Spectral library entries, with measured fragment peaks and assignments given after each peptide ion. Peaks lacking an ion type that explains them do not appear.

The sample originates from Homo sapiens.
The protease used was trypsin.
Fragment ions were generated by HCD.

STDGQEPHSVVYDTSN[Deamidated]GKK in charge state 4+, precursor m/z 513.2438
mz:101.071 int:68 "imm Q"
mz:102.056 int:137 "imm E"
mz:110.072 int:326 "imm H"
mz:129.103 int:880 "y1-H2O"
mz:130.087 int:402 "y1-NH3"
mz:136.076 int:999 "imm Y"
mz:147.113 int:633 "y1"
mz:161.092 int:393 "a2"
mz:171.077 int:167 "b2-H2O"
mz:189.087 int:351 "b2"
mz:286.104 int:56 "b3-H2O"
mz:301.115 int:39 "int. DGQ"
mz:309.166 int:39 "y6-H2O++"
mz:318.171 int:50 "y6++"
mz:332.230 int:171 "y3"
mz:447.257 int:181 "y4"
mz:510.721 int:39 "b10-H2O++"
mz:534.288 int:301 "y5"
mz:618.307 int:169 "y6-NH3"
mz:635.339 int:219 "y6"
mz:668.331 int:133 "y12++"
mz:716.860 int:47 "y13++"
mz:717.367 int:58 "y13++ 13C"
mz:750.362 int:223 "y7"
mz:913.422 int:157 "y8"
Match probability: 99%

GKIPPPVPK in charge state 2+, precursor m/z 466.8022
mz:129.103 int:303 "y1-H2O"
mz:130.087 int:19 "y1-NH3"
mz:147.113 int:44 "y1"
mz:169.098 int:40 "b2-NH3"
mz:186.124 int:492 "b2"
mz:195.113 int:19 "int. PP"
mz:211.145 int:11 "int. IP"
mz:226.156 int:29 "y2-H2O"
mz:242.187 int:12 "int. KI"
mz:244.167 int:162 "y2"
mz:271.213 int:35 "a3"
mz:281.198 int:264 "b3-H2O"
mz:282.181 int:21 "b3-NH3"
mz:294.182 int:53 "int. PPV"
mz:299.209 int:339 "b3"
mz:317.701 int:71 "y6++"
mz:391.236 int:233 "int. PPPV"
mz:396.261 int:11 "b4"
mz:440.288 int:80 "y4"
mz:537.342 int:288 "y5"
mz:634.395 int:999 "y6"
mz:689.437 int:17 "b7"
mz:747.478 int:147 "y7"
Match probability: 99%

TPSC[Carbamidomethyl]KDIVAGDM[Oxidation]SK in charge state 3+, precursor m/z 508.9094
mz:101.072 int:20 "int. AG-CO"
mz:129.067 int:24 "int. AG"
mz:129.103 int:215 "y1-H2O"
mz:130.087 int:63 "y1-NH3"
mz:147.114 int:100 "y1"
mz:171.114 int:218 "a2"
mz:199.109 int:162 "b2"
mz:216.135 int:21 "y2-H2O"
mz:234.147 int:91 "y2"
mz:244.095 int:19 "int. AGD"
mz:248.071 int:51 "int. SC[Carbamidomethyl]"
mz:312.638 int:59 "y6++"
mz:317.183 int:70 "y3-CH4SO"
mz:320.092 int:21 "int. GDM[Oxidation]"
mz:345.152 int:63 "b6++"
mz:362.172 int:24 "y7++"
mz:381.183 int:88 "y3"
mz:391.133 int:39 "int. AGDM[Oxidation]"
mz:401.695 int:83 "b7++"
mz:442.228 int:23 "b8-H2O++"
mz:451.227 int:21 "b8++"
mz:475.223 int:89 "y13+++"
mz:489.233 int:180 "y5-CH4SO"
mz:491.194 int:61 "int. SC[Carbamidomethyl]KD"
mz:496.208 int:51 "y4"
mz:553.232 int:470 "y5"
mz:560.270 int:502 "y6-CH4SO"
mz:588.246 int:46 "int. PSC[Carbamidomethyl]KD"
mz:606.258 int:38 "y6-H2O"
mz:620.290 int:22 "y11++"
mz:624.269 int:999 "y6"
mz:631.805 int:23 "y12-CH4SO++"
mz:659.340 int:110 "y7-CH4SO"
mz:663.809 int:116 "y12++"
mz:671.279 int:76 "b6-H2O"
mz:680.333 int:48 "y13-CH4SO++"
mz:689.297 int:196 "b6"
mz:701.332 int:50 "int. PSC[Carbamidomethyl]KDI"
mz:712.333 int:57 "y13++"
mz:723.337 int:246 "y7"
mz:774.387 int:41 "a7"
mz:784.366 int:40 "b7-H2O"
mz:802.381 int:225 "b7"
mz:836.420 int:24 "y8"
mz:901.442 int:36 "b8"
mz:951.445 int:36 "y9"
Match probability: 99%

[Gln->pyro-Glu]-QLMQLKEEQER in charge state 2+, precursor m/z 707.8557
mz:101.072 int:258 "imm Q"
mz:102.056 int:33 "imm E"
mz:104.054 int:364 "imm M"
mz:175.120 int:312 "y1"
mz:197.129 int:69 "a2"
mz:242.189 int:36 "int. LK"
mz:260.108 int:376 "int. MQ"
mz:304.163 int:86 "y2"
mz:356.165 int:432 "b3"
mz:373.192 int:286 "int. LMQ"
mz:409.709 int:33 "y6++"
mz:432.221 int:195 "y3"
mz:456.230 int:92 "a4"
mz:466.250 int:119 "y7++"
mz:484.226 int:408 "b4"
mz:521.272 int:126 "y8-H2O++"
mz:521.767 int:173 "y8-NH3++"
mz:530.278 int:112 "y8++"
mz:561.266 int:313 "y4"
mz:595.797 int:219 "y9++"
mz:597.306 int:188 "b5"
mz:672.299 int:28 "y5-H2O"
mz:690.308 int:812 "y5"
mz:698.852 int:140 "parent-H2O++"
mz:699.348 int:274 "parent-NH3++"
mz:801.380 int:64 "y6-NH3"
mz:818.404 int:999 "y6"
mz:854.444 int:92 "b7"
mz:931.490 int:528 "y7"
mz:983.494 int:37 "b8"
mz:1042.518 int:91 "y8-NH3"
mz:1059.552 int:178 "y8"
Match probability: 99%